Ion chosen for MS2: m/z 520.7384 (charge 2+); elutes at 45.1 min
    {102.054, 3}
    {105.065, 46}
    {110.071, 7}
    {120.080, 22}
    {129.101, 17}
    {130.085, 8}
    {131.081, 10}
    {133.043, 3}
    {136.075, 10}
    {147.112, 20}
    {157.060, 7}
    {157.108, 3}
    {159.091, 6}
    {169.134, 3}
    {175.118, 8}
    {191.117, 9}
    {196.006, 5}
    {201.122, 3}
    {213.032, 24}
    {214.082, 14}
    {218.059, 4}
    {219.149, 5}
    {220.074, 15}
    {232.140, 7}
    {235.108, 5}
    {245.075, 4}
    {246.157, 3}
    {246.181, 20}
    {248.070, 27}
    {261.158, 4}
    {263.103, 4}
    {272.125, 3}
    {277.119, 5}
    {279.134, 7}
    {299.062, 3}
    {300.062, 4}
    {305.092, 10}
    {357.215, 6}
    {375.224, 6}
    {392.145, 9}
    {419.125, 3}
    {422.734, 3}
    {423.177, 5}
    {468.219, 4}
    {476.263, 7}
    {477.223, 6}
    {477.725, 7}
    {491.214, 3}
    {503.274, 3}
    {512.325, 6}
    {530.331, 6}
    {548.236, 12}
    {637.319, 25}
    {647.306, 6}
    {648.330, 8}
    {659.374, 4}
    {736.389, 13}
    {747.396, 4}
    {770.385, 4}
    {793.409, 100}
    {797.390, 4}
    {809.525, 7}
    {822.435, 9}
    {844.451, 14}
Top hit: SC[+57.0215]GVDFEVK
Reliability: 99%
Modified residues: carbamidomethylation on C2 | Molecular formula: C44H69N11O16S | Precursor mass error: -2.1 ppm | Share of listed intensity explained: 54% | Cleavages seen: 7 of 8 | Protein's organism: Homo sapiens
Peak labels:
102.05  immonium E
120.08  immonium F
129.10  y(1)-H2O
130.09  y(1)-NH3
133.04  immonium C(cam)
147.11  y(1)
218.06  C[+57.0215]G internal
220.07  a(2)
235.11  DF-CO internal
246.18  y(2)
248.07  b(2)
263.10  DF internal
272.13  GVD internal
277.12  FE internal
305.09  b(3)
357.22  y(3)-H2O
375.22  y(3)
392.15  DFE internal
468.22  y(8)-H2O++
477.22  y(8)++
477.73  y(8)++ isotope
491.21  VDFE internal
637.32  y(5)
736.39  y(6)
793.41  y(7)

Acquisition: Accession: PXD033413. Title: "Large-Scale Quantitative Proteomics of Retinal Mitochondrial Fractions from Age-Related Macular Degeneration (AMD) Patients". Source species: Homo sapiens. Sample conditions: material: retinal pigment epithelium, organelle-enriched fraction; clinical group: early AMD (Minnesota Grading System stage 2). The proteins were cleaved with trypsin. Instrument used: Orbitrap Fusion Lumos.